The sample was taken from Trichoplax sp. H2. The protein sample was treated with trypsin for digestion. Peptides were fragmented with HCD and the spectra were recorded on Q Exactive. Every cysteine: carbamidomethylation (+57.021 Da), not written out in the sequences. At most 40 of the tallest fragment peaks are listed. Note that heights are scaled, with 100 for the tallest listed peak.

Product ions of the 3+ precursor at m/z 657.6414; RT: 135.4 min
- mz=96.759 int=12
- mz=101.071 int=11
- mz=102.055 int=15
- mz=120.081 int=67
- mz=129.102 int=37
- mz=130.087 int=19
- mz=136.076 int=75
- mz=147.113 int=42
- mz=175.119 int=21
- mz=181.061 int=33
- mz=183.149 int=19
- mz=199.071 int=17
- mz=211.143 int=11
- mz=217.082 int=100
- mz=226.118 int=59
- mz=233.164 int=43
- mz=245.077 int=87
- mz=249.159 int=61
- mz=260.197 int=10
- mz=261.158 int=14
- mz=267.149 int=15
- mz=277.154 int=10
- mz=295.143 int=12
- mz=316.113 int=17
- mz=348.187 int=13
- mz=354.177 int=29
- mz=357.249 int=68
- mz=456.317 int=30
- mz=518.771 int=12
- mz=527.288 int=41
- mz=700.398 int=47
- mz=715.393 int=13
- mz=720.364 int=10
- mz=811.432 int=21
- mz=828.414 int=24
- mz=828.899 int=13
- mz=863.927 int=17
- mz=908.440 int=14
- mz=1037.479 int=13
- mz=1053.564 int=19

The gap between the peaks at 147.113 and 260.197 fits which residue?
Gap of 113.084 observed, consistent with residue mass 113.084 for leucine or isoleucine (L/I).

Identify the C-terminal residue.
Lysine, i.e. K.

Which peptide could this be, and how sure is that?
DEASEYRQNYGSDVPLK, probability 99%

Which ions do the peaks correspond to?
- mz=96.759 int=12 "none"
- mz=101.071 int=11 "immonium Q"
- mz=102.055 int=15 "immonium E"
- mz=120.081 int=67 "none"
- mz=129.102 int=37 "y1-H2O"
- mz=130.087 int=19 "y1-NH3"
- mz=136.076 int=75 "immonium Y"
- mz=147.113 int=42 "y1"
- mz=175.119 int=21 "none"
- mz=181.061 int=33 "none"
- mz=183.149 int=19 "internal PL-CO"
- mz=199.071 int=17 "none"
- mz=211.143 int=11 "internal PL"
- mz=217.082 int=100 "a2"
- mz=226.118 int=59 "none"
- mz=233.164 int=43 "none"
- mz=245.077 int=87 "b2"
- mz=249.159 int=61 "none"
- mz=260.197 int=10 "y2"
- mz=261.158 int=14 "none"
- mz=267.149 int=15 "none"
- mz=277.154 int=10 "none"
- mz=295.143 int=12 "none"
- mz=316.113 int=17 "b3"
- mz=348.187 int=13 "none"
- mz=354.177 int=29 "none"
- mz=357.249 int=68 "y3"
- mz=456.317 int=30 "y4"
- mz=518.771 int=12 "none"
- mz=527.288 int=41 "none"
- mz=700.398 int=47 "none"
- mz=715.393 int=13 "y7"
- mz=720.364 int=10 "y12 2+"
- mz=811.432 int=21 "none"
- mz=828.414 int=24 "none"
- mz=828.899 int=13 "none"
- mz=863.927 int=17 "y15 2+"
- mz=908.440 int=14 "none"
- mz=1037.479 int=13 "none"
- mz=1053.564 int=19 "none"

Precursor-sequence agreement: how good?
That is an error of +0.3 ppm, since the calculated m/z is 657.6412.